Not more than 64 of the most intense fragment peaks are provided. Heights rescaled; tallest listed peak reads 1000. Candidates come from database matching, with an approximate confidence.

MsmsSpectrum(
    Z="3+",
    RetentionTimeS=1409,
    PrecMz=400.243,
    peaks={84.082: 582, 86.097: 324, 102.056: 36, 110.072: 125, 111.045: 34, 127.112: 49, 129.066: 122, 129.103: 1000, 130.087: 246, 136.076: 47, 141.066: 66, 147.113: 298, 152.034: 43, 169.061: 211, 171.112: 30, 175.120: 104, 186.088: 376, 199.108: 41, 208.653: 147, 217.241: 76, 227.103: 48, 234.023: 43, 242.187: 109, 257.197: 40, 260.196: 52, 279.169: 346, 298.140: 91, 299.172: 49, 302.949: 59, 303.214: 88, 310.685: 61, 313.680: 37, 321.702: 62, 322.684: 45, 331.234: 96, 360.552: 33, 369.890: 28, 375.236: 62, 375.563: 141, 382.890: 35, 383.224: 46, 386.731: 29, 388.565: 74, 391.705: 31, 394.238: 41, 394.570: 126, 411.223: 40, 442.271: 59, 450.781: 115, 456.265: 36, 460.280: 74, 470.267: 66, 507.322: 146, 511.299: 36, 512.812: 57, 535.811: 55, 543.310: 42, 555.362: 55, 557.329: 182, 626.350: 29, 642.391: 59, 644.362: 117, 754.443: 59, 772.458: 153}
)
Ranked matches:
1. GQLKKSPEALK [almost certain]
Formula: C53H95N15O16 | Monoisotopic mass: 1197.7081 Da | Share of listed intensity explained: 75% | Backbone bonds with an ion: 9 of 10 | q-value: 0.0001 | From protein: Histone acetyltransferase KAT6A (KAT6A, Q92794) | Position in protein: 949-959 | Precursor neutral mass: 1197.707 Da | Stretches of unproven order: G1-Q2
Interpreted peaks: 84.082: Imm-K-NH3, 86.097: Imm-L/I, 102.056: Imm-E, 129.103: y1-H2O, 130.087: y1-NH3, 147.113: y1, 169.061: b2-NH3, 186.088: b2, 199.108: int(PE-CO), 227.103: int(PE), 242.187: y2-H2O, 257.197: int(KK), 260.196: y2, 279.169: y5^2, 298.140: int(PEA), 299.172: b3, 313.680: y6-H2O^2, 321.702: b6^2, 322.684: y6^2, 331.234: y3, 386.731: y7^2, 394.238: precursor-H2O^3, 394.570: precursor-NH3^3, 411.223: int(PEAL), 442.271: y4-H2O, 450.781: y8^2, 460.280: y4, 470.267: b9^2, 507.322: y9^2, 555.362: b5, 557.329: y5, 626.350: y6-H2O, 642.391: b6, 644.362: y6, 754.443: y7-H2O, 772.458: y7

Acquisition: The sample was taken from Homo sapiens. The sample: strain: HEK293; material: cells; extract: FLAG immunoprecipitation. Protein cleavage by trypsin. Note that the data were acquired on Q Exactive HF with HCD fragmentation.